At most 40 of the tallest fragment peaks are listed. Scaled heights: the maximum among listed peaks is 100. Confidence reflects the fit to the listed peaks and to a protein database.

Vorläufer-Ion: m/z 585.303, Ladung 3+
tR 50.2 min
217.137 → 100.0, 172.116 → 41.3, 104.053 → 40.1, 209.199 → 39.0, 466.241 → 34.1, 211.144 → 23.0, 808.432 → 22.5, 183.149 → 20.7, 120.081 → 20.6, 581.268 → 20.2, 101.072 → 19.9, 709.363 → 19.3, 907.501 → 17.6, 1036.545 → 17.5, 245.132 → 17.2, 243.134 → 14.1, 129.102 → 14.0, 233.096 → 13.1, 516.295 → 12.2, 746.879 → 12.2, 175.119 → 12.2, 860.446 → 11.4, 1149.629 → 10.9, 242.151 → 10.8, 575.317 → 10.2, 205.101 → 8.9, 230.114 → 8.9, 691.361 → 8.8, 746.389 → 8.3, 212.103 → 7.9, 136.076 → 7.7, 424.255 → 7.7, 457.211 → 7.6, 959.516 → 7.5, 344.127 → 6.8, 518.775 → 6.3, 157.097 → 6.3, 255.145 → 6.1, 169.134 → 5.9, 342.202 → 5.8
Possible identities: {"MLQTMLEVVKDSGFR": 0.99}
Mods: none
Formula: C76H128N20O23S2
Monoisotopic mass: 1752.8903 Da
Bond coverage: 10 of 14
Measured neutral mass: 1752.887 Da
Order not shown by the fragments: M1-L2, T4-M5, S12-F14
Assigned peaks:
217.137 → 100.0 = a2, 172.116 → 41.3 = ?, 104.053 → 40.1 = Imm-M, 209.199 → 39.0 = ?, 466.241 → 34.1 = y4, 211.144 → 23.0 = ?, 808.432 → 22.5 = y7, 183.149 → 20.7 = ?, 120.081 → 20.6 = Imm-F, 581.268 → 20.2 = y5, 101.072 → 19.9 = Imm-Q, 709.363 → 19.3 = y6, 907.501 → 17.6 = y8, 1036.545 → 17.5 = y9, 245.132 → 17.2 = b2, 243.134 → 14.1 = internal LE, 129.102 → 14.0 = ?, 233.096 → 13.1 = internal TM, 516.295 → 12.2 = ?, 746.879 → 12.2 = y13-NH3++, 175.119 → 12.2 = y1, 860.446 → 11.4 = ?, 1149.629 → 10.9 = y10, 242.151 → 10.8 = internal LQ, 575.317 → 10.2 = y10++, 205.101 → 8.9 = internal TM-CO, 230.114 → 8.9 = internal QT, 691.361 → 8.8 = y12++, 746.389 → 8.3 = y13-H2O++, 212.103 → 7.9 = internal QT-H2O, 136.076 → 7.7 = ?, 424.255 → 7.7 = ?, 457.211 → 7.6 = b4-NH3, 959.516 → 7.5 = ?, 344.127 → 6.8 = ?, 518.775 → 6.3 = y9++, 157.097 → 6.3 = ?, 255.145 → 6.1 = ?, 169.134 → 5.9 = ?, 342.202 → 5.8 = internal LEV

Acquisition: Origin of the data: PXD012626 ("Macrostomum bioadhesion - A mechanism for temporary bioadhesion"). The specimen is from Macrostomum lignano. The sample: strain: DV1. Digestion was done with trypsin. The spectra come from Q Exactive, and fragmentation was by HCD.